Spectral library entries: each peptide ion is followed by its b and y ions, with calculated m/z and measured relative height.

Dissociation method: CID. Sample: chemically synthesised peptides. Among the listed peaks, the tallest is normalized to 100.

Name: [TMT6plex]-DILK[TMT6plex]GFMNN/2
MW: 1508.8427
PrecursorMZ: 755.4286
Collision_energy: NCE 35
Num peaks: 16
247.104 1 y2
345.197 19 b1
458.281 9 b2
464.815 26 b4++
493.326 8 b5++
566.860 37 b6++
571.365 12 b3
632.380 39 b7++
689.402 100 b8++
928.623 7 b4
939.492 11 y6
985.645 3 b5
1052.576 9 y7
1132.713 4 b6
1165.660 11 y8
1263.754 6 b7

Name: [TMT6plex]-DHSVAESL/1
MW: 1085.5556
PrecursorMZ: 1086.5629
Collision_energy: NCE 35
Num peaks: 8
345.197 9 b1
482.256 13 b2
569.288 27 b3
668.357 45 b4
739.394 46 b5
742.373 24 y7
868.436 100 b6
955.468 36 b7

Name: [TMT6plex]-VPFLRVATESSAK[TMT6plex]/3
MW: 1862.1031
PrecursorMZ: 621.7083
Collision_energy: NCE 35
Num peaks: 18
329.239 14 b1
376.276 6 y1
421.776 5 b5++
447.313 4 y2
506.829 1 b7++
534.345 5 y3
557.353 1 b8++
573.360 3 b3
589.341 2 y9++
665.390 2 b10++
686.444 2 b4
708.906 2 b11++
744.425 1 b12++
750.419 3 y5
767.943 100 y12++
851.467 3 y6
922.504 3 y7
1021.573 2 y8